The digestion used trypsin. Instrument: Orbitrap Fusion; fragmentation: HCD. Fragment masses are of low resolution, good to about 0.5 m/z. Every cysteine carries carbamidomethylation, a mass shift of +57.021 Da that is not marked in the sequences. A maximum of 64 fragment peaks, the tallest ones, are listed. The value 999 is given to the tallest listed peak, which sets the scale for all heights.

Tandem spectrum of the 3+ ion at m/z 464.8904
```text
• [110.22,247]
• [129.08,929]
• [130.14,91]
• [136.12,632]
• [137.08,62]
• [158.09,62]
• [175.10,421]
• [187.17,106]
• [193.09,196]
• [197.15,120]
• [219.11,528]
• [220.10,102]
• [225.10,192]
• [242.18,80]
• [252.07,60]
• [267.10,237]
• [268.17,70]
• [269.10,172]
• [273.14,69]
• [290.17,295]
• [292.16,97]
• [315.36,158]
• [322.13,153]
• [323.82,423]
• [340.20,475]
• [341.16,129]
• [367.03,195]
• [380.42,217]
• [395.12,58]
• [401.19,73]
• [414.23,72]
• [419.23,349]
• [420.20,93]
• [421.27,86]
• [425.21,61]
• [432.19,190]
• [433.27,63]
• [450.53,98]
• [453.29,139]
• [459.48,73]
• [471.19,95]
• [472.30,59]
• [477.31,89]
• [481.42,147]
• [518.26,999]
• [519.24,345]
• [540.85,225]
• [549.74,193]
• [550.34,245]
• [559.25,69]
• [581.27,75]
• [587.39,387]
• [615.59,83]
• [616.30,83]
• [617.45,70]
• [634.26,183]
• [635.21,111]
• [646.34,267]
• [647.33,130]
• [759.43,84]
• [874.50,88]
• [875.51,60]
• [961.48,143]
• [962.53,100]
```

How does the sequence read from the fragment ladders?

Given a precursor m/z of 464.8904 and a charge of 3+, the neutral mass equals 1391.649 Da.

The y series goes from the C-terminus, and its starting value is water plus a proton (19.018):
y1 175.10: +156.08 = R
y2 290.17: +115.07 = D
y3 419.23: +129.06 = E
y4 518.26: +99.03 = V
y5 646.34: +128.08 = K/Q
y6 759.43: +113.09 = L/I
y7 874.50: +115.07 = D
y8 961.48: +86.98 = S
From the final y ion to the whole peptide (MH+): 431.18 = residues left unassigned

b ladder from the N-terminus, baseline proton = 1.007:
b ion 432.19: +431.18 = residues left unassigned
b ion 634.26: +202.07 = a gap that could be A + M, or D + S, or T + T

That gives [431.18 Da]SDL(K/Q)VEDR; these steps do not settle the rest. Read L as L or I.

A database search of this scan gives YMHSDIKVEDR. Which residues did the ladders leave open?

431.18: YMH, 431.163 by calculation
Its calculated mass is 1391.650 Da, and the precursor gives 1391.649.

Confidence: 99%
Fragment ions: immonium H = 110.22, immonium Y = 136.12, y(1)-NH3 = 158.09, y(1) = 175.10, a(2) = 267.10, y(2)-NH3 = 273.14, y(2) = 290.17, y(5)++ = 323.82, y(9)+++ = 367.03, y(6)++ = 380.42, y(3)-H2O = 401.19, b(3)-H2O = 414.23, y(3) = 419.23, y(3) isotope = 420.20, b(3) = 432.19, b(3) isotope = 433.27, y(8)++ = 481.42, y(4) = 518.26, y(9)-H2O++ = 540.85, y(9)++ = 549.74, y(10)++ = 615.59, b(5) = 634.26, y(5) = 646.34, y(5) isotope = 647.33, y(6) = 759.43, y(7) = 874.50, y(8) = 961.48, y(8) isotope = 962.53